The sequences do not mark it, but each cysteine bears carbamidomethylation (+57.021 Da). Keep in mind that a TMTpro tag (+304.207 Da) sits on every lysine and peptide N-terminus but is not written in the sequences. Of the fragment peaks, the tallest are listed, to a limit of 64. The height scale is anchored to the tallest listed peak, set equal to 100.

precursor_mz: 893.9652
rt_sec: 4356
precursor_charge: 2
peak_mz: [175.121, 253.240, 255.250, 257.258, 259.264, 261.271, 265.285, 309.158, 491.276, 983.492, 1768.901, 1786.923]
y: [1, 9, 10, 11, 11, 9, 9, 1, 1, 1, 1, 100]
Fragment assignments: 175.121 y1+ +R; 983.492 y11+; 491.276 b2+ +AD; 1786.923 prec+
Candidates:
1. ADAELGAGTAAEPGPR, probability 60%
2. something unlisted, probability 40%
Neutral mass: 1785.916 Da

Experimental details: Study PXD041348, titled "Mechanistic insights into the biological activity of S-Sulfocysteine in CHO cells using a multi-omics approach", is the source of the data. Sample species: Cricetulus griseus. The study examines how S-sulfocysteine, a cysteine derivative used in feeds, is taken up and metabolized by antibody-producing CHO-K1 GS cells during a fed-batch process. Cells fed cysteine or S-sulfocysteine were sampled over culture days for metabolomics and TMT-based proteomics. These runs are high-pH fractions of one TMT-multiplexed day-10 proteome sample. Conditions of this sample: run type: fraction series; strain: CHO-K1 GS; material: cells; extract: tryptic peptides, high pH reversed-phase fraction; fraction: fraction 1. Digestion was done with trypsin. The data come from timsTOF Pro.